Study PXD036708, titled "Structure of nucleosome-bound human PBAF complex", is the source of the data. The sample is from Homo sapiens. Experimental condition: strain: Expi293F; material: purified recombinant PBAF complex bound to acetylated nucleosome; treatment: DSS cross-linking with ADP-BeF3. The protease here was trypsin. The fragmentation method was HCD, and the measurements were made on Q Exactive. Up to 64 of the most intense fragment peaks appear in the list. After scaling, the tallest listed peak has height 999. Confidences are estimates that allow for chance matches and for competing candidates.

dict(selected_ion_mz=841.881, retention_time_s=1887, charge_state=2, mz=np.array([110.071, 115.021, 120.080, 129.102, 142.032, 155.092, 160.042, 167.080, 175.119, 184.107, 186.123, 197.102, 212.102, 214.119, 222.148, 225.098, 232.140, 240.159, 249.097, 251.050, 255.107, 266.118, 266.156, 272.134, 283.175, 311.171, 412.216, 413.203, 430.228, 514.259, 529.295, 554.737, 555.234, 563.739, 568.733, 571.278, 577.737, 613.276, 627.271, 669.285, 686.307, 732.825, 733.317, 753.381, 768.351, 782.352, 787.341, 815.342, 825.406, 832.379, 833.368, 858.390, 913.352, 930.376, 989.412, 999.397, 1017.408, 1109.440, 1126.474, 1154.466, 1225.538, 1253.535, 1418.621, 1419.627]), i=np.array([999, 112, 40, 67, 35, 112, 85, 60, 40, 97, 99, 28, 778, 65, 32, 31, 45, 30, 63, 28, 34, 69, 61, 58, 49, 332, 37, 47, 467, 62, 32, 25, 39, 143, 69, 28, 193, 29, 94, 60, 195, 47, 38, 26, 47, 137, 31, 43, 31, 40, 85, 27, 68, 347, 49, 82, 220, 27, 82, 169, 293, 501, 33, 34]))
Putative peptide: RDLEGDEDSHVPNVT
How sure: high, 99%
Lower-ranked matches: none
Chemical formula: C68H107N21O29; Monoisotopic mass: 1681.7544 Da; Bond coverage: 11 of 14; Protein: Protein polybromo-1 (PBRM1, Q86U86); Species: Homo sapiens; Cleavage: one end was not made by the enzyme; Stretches of unproven order: R1-D2, L3-E4, P12-N13
Fragment ions: 110.071 imm. H, 212.102 internal-PN, 1253.535 b11, 430.228 y4, 930.376 b8, 311.171 internal-VPN, 1225.538 a11, 1017.408 b9, 686.307 b6, 577.737 b10^2, 1154.466 b10, 782.352 b14^2, 186.123 internal-NV-CO, 184.107 internal-PN-CO, 627.271 b11^2, 833.368 precursor-NH3^2, 1126.474 a10, 999.397 b9-H2O, 568.733 b10-H2O^2, 913.352 b8-NH3, 214.119 internal-NV, 514.259 b4, 669.285 b6-NH3, 272.134 b2, 989.412 a9, 732.825 b13^2, 413.203 y4-NH3, 815.342 b7, 412.216 y4-H2O, 255.107 b2-NH3, 529.295 y5, 225.098 internal-SH, 197.102 internal-SH-CO, 571.278 b5, 753.381 y7